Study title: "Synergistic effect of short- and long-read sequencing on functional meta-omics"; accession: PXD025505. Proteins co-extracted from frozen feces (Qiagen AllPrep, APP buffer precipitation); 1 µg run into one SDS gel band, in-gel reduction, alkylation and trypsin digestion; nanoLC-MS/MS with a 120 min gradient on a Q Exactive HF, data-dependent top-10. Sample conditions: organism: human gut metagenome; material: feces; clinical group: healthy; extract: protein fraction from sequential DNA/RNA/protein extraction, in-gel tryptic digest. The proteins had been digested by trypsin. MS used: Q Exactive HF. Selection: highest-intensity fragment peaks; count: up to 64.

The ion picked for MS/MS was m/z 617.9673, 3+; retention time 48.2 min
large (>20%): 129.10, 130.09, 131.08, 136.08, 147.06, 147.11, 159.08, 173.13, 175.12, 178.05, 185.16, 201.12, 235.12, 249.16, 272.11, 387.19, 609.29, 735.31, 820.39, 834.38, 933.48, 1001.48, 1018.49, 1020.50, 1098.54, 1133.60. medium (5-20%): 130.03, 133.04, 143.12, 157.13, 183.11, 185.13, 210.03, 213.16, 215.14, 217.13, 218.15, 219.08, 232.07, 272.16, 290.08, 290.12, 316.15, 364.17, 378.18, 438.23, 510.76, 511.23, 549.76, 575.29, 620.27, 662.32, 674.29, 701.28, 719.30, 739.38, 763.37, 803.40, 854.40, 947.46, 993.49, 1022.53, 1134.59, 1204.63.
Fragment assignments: y1 (147.11), y4 (438.23), y5 (575.29), y6 (662.32), y7 (763.37), y8 (820.39), y9 (933.48), y10 (1020.50), y10²⁺ (510.76), y11 (1133.60), y12 (1204.63), b2 (159.08), b7 (719.30), y1-H2O (129.10), y1-NH3 (130.09), b7-H2O (701.28), a2 (131.08), internal-SLA (272.16), internal-DSL (316.15), internal-DSLA (387.19), imm. Y (136.08)
Proposed peptide: TGC(pam)DSLAISIGTSHGAYK
Confidence: fair
Could also be: -